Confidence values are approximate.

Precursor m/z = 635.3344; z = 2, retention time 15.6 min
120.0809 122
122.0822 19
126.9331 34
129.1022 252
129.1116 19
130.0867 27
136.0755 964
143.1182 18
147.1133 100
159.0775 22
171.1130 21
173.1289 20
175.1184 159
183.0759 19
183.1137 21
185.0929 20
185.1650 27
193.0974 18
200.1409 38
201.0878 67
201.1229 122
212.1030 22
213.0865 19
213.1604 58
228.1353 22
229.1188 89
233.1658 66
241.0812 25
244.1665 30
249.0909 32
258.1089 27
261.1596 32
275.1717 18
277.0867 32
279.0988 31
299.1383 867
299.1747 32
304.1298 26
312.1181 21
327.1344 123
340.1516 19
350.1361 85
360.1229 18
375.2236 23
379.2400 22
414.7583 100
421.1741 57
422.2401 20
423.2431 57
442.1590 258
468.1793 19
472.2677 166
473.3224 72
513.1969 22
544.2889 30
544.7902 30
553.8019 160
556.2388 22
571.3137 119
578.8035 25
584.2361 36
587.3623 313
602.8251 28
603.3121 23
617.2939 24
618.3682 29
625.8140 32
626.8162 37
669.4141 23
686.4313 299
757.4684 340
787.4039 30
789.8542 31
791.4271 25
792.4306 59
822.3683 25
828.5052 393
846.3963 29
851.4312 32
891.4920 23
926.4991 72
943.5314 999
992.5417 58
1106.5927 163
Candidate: YYDAAVNGIKR (prob. 99%)
Calculated mass: 1268.6513 Da
Cleavages seen: 8 of 10
Taxon: Stylophora pistillata
Stretches of unproven order: G8-K10
Labelled peaks: 175.12 [y1 +R], 473.32 [y4 +GIK], 587.36 [y5 +N], 686.43 [y6 +V], 757.47 [y7 +A], 379.24 [y7++], 828.51 [y8 +A], 414.76 [y8++], 943.53 [y9 +D], 472.27 [y9++], 1106.59 [y10 +Y], 553.80 [y10++], 327.13 [b2 +YY], 442.16 [b3 +D], 513.20 [b4 +A], 584.24 [b5 +A], 926.50 [y9-NH3], 544.79 [y10-H2O++], 299.14 [a2], 556.24 [a5], 626.82 [prec-NH3++], 143.12 [internal AV-CO], 171.11 [internal AV], 258.11 [internal DAA], 279.10 [internal YD], 350.14 [internal YDA], 421.17 [internal YDAA], 136.08 [Y immonium]

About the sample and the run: The sample originates from Stylophora pistillata. Experimental condition: material: whole body tissue; treatment: seawater pCO2 ~940 ppm; time: 62 days; medium: seawater at 28 C; method: Q Exactive HF, label-free. The peptides result from digestion with trypsin. Acquired with HCD fragmentation.